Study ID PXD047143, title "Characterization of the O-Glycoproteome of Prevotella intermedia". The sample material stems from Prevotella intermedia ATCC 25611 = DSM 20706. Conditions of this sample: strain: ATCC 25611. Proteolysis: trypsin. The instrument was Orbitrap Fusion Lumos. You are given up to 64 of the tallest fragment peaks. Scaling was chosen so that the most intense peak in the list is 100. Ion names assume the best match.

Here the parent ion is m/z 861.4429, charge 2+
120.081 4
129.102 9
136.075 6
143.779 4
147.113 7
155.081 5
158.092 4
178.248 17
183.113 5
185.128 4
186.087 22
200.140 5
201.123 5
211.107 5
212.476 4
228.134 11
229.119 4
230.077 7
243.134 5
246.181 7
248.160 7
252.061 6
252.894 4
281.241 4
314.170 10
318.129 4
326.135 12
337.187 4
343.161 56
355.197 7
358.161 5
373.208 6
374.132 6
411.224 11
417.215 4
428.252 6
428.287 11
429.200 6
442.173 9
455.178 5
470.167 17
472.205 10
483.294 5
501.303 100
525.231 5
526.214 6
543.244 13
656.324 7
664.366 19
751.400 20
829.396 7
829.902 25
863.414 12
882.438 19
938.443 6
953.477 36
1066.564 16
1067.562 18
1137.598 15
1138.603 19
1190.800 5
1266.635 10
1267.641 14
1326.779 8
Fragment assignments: {"y1-H2O": 129.10, "imm. Y": 136.08, "y1": 147.11, "internal PG": 155.08, "internal VT-H2O": 183.11, "internal AI": 185.13, "a2": 200.14, "internal VT": 201.12, "b2-NH3": 211.11, "b2": 228.13, "internal DL": 229.12, "internal ND": 230.08, "internal LE": 243.13, "y2": 248.16, "internal LEA": 314.17, "b3-NH3": 326.14, "b3": 343.16, "internal PGVT": 355.20, "internal DLE": 358.16, "internal YPGV": 417.22, "internal DLEA": 429.20, "internal NDLE": 472.21, "y5-H2O": 483.29, "y5": 501.30, "b6": 656.32, "y6": 664.37, "y7": 751.40, "y8": 882.44, "y9": 953.48, "y10": 1066.56, "y10 iso1": 1067.56, "y11": 1137.60, "y11 iso1": 1138.60, "y12": 1266.64, "y12 iso1": 1267.64}
Peptide call: LNDLEAIAMSYPGVTK
Reliability: 99%
Competing matches: none
Molecular formula: C76H124N18O25S | Intensity explained: 67% | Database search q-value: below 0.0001 | Organism: Prevotella intermedia | Observed mass: 1720.871 Da | Stretches of unproven order: L1-N2, P12-V14